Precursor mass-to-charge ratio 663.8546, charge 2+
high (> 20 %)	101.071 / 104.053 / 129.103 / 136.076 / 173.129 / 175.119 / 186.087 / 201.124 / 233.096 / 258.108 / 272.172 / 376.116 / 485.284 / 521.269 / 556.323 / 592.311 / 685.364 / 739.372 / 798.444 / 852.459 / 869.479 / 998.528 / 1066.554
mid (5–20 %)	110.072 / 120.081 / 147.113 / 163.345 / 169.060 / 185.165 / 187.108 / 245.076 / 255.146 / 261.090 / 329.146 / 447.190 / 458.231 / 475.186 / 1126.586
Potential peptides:
- SLQEALEAGGVPR (confident)
Molecular formula: C56H95N17O20
Calculated mass: 1325.6939 Da
Backbone bonds with an ion: 9 of 12
Observed mass: 1325.695 Da
Order not fixed by the main ion series: S1-L2, G9-V11
Fragment assignments: 173.13 [a(2)] | 101.07 [imm(Q)] | 685.36 [y(7)] | 852.46 [y(9)-NH3] | 798.44 [y(8)] | 998.53 [y(10)] | 556.32 [y(6)] | 175.12 [y(1)] | 272.17 [y(2)] | 869.48 [y(9)] | 485.28 [y(5)] | 258.11 [int QE] | 186.09 [int AGG] | 201.12 [b(2)] | 255.15 [y(2)-NH3] | 329.15 [int QEA] | 1126.59 [y(11)]
Probable co-eluting peptide: MEDVIFAGTSTR, 2+, precursor 663.82. Ions: 261.09 [b(2)] | 376.12 [b(3)] | 475.19 [b(4)] | 521.27 [y(5)] | 739.37 [y(7)] | 1066.55 [y(10)]

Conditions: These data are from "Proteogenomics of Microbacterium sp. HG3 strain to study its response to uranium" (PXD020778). organism=Microbacterium sp. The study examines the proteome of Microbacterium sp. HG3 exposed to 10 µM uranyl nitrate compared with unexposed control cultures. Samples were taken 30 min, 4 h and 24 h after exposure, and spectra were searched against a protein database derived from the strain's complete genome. Sample conditions: strain: HG3. Proteolytic enzyme: trypsin. Note that the instrument was Q Exactive HF.